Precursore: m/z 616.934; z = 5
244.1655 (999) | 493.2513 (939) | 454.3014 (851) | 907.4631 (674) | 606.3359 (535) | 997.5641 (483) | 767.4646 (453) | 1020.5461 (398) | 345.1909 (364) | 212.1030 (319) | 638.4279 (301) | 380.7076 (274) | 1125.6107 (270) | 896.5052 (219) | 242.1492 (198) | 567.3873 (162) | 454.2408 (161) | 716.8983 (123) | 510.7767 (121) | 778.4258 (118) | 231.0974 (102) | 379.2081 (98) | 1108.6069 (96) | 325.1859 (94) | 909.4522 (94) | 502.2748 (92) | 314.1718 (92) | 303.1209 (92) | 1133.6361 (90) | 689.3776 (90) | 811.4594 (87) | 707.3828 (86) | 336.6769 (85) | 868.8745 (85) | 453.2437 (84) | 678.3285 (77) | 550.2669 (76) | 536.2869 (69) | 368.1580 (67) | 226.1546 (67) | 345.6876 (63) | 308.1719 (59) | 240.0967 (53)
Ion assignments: 244.1655 -> y(2)+ +PK; 454.3014 -> y(4)+ +PL; 567.3873 -> y(5)+ +L; 638.4279 -> y(6)+ +A; 767.4646 -> y(7)+ +E; 896.5052 -> y(8)+ +E; 997.5641 -> y(9)+ +T; 1125.6107 -> y(10)+ +Q; 308.1719 -> b(3)+ +HGL; 379.2081 -> b(4)+ +A; 493.2513 -> b(5)+ +N; 606.3359 -> b(6)+ +L; 707.3828 -> b(7)+ +T; 778.4258 -> b(8)+ +A; 907.4631 -> b(9)+ +E; 454.2408 -> b(9)++; 1020.5461 -> b(10)+ +L; 510.7767 -> b(10)++; 1133.6361 -> b(11)+ +L; 226.1546 -> y(2)-H2O+; 689.3776 -> b(7)-H2O+; 345.1909 -> b(7)-H2O++; 380.7076 -> b(8)-H2O++; 212.1030 -> int(NP); 231.0974 -> int(TE); 242.1492 -> int(LQ); 314.1718 -> int(AEL); 325.1859 -> int(PNL); 453.2437 -> int(PNLQ)
Best match: HGLANLTAELLQQGANPNLQTEEALPLPK
Estimated confidence: near certain
PTMs: none | Bond coverage: 17 of 28 | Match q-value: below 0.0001 | Organism: Homo sapiens | Neutral mass: 3079.634 Da | Residues the ladder does not order: H1-L3, Q12-L19, P26-L27, P28-K29

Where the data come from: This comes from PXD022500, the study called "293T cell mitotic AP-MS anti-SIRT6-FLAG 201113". The analysed material came from Homo sapiens. Recorded for this sample: strain: HEK293T; material: cells; treatment: paclitaxel (mitotic arrest); time: mitosis; medium: DMEM with 10% fetal bovine serum; extract: anti-FLAG immunoprecipitation, in-gel digest. The proteins were cleaved with trypsin. The measurements used Q Exactive HF as the mass spectrometer and HCD for fragmentation.